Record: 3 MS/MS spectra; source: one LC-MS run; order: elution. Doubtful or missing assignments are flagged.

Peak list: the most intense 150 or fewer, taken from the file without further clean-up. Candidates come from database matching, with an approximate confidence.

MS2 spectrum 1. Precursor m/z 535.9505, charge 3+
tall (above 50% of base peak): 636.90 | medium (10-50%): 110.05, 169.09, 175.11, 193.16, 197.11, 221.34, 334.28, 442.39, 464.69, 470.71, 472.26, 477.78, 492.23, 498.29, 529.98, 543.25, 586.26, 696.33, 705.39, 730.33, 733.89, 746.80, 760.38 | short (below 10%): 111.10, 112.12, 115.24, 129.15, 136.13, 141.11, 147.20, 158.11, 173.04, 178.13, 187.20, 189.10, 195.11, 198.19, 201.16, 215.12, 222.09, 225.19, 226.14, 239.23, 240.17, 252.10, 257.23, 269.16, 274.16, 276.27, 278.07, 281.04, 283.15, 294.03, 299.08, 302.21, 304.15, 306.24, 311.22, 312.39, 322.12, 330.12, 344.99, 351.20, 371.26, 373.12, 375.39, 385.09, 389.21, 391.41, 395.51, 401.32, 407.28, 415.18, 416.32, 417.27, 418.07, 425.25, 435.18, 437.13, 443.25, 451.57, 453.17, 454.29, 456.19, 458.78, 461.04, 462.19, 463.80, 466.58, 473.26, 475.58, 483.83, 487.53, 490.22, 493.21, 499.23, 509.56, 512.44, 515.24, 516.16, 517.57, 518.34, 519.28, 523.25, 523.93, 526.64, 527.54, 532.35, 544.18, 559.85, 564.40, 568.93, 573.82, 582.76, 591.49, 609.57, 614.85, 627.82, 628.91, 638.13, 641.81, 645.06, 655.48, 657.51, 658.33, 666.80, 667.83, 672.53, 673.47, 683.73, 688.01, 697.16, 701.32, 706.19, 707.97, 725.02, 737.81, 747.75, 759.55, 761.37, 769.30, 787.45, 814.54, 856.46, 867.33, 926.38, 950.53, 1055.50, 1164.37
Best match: (+26.02)-IGHTVEREDTPAVR (0.80)
Fragment assignments: 110.05 -> imm(H), 112.12 -> a1, 169.09 -> a2, 175.11 -> y1, 197.11 -> b2, 274.16 -> y2, 334.28 -> b3, 435.18 -> b4, 442.39 -> y4, 443.25 -> y4 M+1, 470.71 -> y12³⁺, 472.26 -> y8²⁺, 529.98 -> precursor-H2O³⁺, 532.35 -> b9²⁺, 543.25 -> y5, 544.18 -> y5 M+1, 586.26 -> y10²⁺, 627.82 -> y11-H2O²⁺, 636.90 -> y11²⁺, 696.33 -> y12-H2O²⁺, 705.39 -> y12²⁺, 733.89 -> y13²⁺, 787.45 -> y7

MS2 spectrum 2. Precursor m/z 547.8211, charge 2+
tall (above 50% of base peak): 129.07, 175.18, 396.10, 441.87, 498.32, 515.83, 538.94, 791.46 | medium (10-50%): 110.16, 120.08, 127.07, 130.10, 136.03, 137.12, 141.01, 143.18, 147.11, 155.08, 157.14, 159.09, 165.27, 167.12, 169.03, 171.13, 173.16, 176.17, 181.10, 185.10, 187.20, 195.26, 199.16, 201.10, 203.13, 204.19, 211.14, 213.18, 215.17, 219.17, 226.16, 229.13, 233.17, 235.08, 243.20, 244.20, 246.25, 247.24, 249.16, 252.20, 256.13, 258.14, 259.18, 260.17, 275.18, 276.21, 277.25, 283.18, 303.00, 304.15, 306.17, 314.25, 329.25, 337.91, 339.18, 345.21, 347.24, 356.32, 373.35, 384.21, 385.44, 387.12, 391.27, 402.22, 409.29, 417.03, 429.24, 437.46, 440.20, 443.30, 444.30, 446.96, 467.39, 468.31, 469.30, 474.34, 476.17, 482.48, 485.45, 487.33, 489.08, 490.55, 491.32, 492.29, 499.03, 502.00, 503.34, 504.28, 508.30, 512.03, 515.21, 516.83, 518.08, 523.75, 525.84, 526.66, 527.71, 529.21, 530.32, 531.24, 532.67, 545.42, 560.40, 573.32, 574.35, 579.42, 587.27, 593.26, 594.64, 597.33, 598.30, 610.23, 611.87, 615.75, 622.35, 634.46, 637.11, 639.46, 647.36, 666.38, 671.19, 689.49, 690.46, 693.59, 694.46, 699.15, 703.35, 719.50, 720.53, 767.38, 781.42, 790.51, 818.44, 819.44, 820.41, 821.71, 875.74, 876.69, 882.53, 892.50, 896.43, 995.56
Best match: VLTH(+57.02)LGLER (0.90)
Fragment assignments: 157.14 -> y1-H2O, 175.18 -> y1, 185.10 -> a2, 213.18 -> b2, 304.15 -> y2, 314.25 -> b3, 441.87 -> y7²⁺, 474.34 -> y4, 498.32 -> y8²⁺, 508.30 -> b4, 538.94 -> precursor-H2O²⁺, 587.27 -> y5, 781.42 -> y6, 791.46 -> b7, 882.53 -> y7, 995.56 -> y8

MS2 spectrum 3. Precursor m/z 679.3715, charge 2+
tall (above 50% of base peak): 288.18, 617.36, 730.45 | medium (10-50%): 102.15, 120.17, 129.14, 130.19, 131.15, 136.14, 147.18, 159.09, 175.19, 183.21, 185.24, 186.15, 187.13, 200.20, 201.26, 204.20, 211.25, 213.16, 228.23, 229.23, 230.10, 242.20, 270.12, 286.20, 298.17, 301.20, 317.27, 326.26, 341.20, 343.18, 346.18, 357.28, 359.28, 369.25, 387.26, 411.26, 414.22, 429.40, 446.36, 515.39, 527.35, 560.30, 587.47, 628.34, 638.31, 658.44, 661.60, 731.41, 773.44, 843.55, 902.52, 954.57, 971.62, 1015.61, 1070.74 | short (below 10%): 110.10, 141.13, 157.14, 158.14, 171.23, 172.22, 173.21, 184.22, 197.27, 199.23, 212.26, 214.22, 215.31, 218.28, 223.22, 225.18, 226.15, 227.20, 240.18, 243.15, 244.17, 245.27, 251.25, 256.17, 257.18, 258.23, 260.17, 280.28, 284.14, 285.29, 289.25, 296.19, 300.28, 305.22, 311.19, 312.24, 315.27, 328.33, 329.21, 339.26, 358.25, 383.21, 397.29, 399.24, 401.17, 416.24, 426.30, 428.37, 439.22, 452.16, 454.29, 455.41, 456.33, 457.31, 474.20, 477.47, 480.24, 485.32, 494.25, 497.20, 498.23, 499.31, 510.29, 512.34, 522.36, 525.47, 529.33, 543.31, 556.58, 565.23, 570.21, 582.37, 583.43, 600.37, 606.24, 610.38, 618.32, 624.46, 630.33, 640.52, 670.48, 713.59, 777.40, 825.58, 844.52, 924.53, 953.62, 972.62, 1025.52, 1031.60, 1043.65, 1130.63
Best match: TGEVQLLGNQ(+0.98)IGK (0.70) or TGEVQLLGN(+0.98)QIGK (0.25)
The fragments leave the site open.
Taxon: Salmonella phage
Fragment assignments (first sequence): 129.14 -> y1-H2O, 131.15 -> a2, 141.13 -> b2-H2O, 147.18 -> y1, 159.09 -> b2, 186.15 -> y2-H2O, 187.13 -> y2-NH3, 204.20 -> y2, 260.17 -> a3, 270.12 -> b3-H2O, 288.18 -> b3, 300.28 -> y3-NH3, 317.27 -> y3, 359.28 -> a4, 369.25 -> b4-H2O, 387.26 -> b4, 446.36 -> y4, 497.20 -> b5-H2O, 498.23 -> b5-NH3, 515.39 -> b5, 543.31 -> y5-NH3, 560.30 -> y5, 610.38 -> b6-H2O, 617.36 -> y6, 618.32 -> y6 M+1, 628.34 -> b6, 670.48 -> precursor-H2O²⁺, 730.45 -> y7, 731.41 -> y7 M+1, 825.58 -> y8-H2O, 843.55 -> y8, 844.52 -> y8 M+1, 954.57 -> y9-NH3, 971.62 -> y9, 972.62 -> y9 M+1, 1070.74 -> y10

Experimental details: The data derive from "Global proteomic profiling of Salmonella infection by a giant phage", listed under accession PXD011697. The material is from Salmonella phage SPN3US. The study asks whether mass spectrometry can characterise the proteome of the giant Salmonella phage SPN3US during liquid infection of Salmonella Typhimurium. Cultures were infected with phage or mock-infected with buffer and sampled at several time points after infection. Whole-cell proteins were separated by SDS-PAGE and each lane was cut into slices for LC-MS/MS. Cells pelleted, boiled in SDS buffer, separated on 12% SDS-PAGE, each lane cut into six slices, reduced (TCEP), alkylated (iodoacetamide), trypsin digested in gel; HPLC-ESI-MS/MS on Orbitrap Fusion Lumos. Experimental condition: material: cells; medium: M9CA medium with glucose. Enzymatic digestion was performed using trypsin. Tandem mass spectra were obtained on Orbitrap Fusion Lumos. Fragment tolerance: 0.5 m/z.